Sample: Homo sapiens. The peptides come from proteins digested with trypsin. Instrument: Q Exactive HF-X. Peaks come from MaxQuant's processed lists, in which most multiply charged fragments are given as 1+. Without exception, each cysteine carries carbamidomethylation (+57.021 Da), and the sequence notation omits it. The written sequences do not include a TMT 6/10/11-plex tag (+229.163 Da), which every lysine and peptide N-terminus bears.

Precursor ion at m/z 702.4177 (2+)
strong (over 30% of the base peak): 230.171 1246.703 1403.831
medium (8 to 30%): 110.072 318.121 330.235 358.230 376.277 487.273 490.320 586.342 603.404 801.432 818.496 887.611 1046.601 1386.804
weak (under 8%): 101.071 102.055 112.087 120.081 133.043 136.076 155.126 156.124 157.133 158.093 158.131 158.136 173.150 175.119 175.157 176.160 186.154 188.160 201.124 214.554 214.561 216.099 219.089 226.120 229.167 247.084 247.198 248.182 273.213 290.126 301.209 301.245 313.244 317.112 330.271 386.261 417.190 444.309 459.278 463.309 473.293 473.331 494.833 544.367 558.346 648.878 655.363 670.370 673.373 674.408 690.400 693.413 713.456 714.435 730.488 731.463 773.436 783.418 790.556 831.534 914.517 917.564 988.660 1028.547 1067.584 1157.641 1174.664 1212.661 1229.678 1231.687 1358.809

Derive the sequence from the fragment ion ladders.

The uncharged mass of the precursor at m/z 702.4177 (2+) is 1402.821 Da.

The y ions, taken from the C-terminus, build up from water plus a proton (19.018):
y1 376.277: +357.259 = K(+229.16)
y2 490.320: +114.043 = N
y3 603.404: +113.084 = L/I
y4 731.463: +128.059 = Q
y5 818.496: +87.033 = S
y6 917.564: +99.068 = V
y7 1046.601: +129.037 = E
From the last y ion to the whole peptide (MH+): 357.23 = Q with the terminal +229.16

Here is the b series, read from the N-terminus and starting from a proton (1.007):
b1 358.230: +357.223 = Q with the terminal +229.16
b2 487.273: +129.043 = E
b3 586.342: +99.069 = V
b4 673.373: +87.031 = S
b5 801.432: +128.059 = Q
b6 914.517: +113.085 = L/I
From the last b ion up to MH+ less water: 471.30 = a gap that could be K(+229.16) + N

Result: QEVSQLNK, 1402.819 Da (calculated). The masses do not tell L from I, so that choice is not read from the ladders.

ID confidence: very high
Peak labels:
101.07,imm. Q
102.06,imm. E
230.17,whole tag
330.24,a1
358.23,b1
376.28,y1
473.29,y2-NH3
487.27,b2
490.32,y2
558.35,a3
586.34,b3
603.40,y3
655.36,b4-H2O
673.37,b4
693.41,precursor-H2O^2+
713.46,y4-H2O
714.44,y4-NH3
731.46,y4
773.44,a5
783.42,b5-H2O
801.43,b5
818.50,y5
914.52,b6
917.56,y6
1046.60,y7
1403.83,precursor